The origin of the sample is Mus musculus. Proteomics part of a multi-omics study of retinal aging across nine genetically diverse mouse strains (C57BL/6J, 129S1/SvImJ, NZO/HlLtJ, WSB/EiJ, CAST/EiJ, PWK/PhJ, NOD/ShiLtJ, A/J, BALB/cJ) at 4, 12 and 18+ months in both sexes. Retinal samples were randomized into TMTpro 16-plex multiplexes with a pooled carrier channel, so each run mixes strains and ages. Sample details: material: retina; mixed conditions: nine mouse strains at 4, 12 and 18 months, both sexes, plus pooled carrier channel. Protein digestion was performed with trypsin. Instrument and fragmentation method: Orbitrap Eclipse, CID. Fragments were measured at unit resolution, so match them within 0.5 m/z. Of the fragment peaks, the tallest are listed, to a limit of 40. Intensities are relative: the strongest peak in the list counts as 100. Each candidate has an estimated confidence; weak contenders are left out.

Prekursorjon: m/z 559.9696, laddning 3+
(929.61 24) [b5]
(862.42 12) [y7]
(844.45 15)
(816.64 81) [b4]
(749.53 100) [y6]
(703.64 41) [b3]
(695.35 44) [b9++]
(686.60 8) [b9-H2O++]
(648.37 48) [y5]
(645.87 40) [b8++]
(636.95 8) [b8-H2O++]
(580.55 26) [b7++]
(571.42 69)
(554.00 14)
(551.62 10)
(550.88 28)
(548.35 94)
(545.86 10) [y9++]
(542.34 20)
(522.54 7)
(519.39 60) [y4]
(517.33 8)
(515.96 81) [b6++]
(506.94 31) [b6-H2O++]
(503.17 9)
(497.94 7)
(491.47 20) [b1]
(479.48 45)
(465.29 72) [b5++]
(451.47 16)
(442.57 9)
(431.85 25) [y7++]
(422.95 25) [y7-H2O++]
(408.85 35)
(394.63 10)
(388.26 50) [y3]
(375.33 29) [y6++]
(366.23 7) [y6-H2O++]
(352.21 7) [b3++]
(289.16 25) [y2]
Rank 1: [+304.2071]-WPDLLTEMVNR
Estimated confidence: 99%
Alternatives: none
PTMs: a TMTpro tag on the N-terminus; Formula: C69[13C]7H121N17[15N]2O21S; Precursor mass error: -0.7 ppm; Cleavages seen: 9 of 10; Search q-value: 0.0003; From protein: Exportin-2 (Cse1l, Q9ERK4); Taxon: Mus musculus; Order not shown by the fragments: N10-R11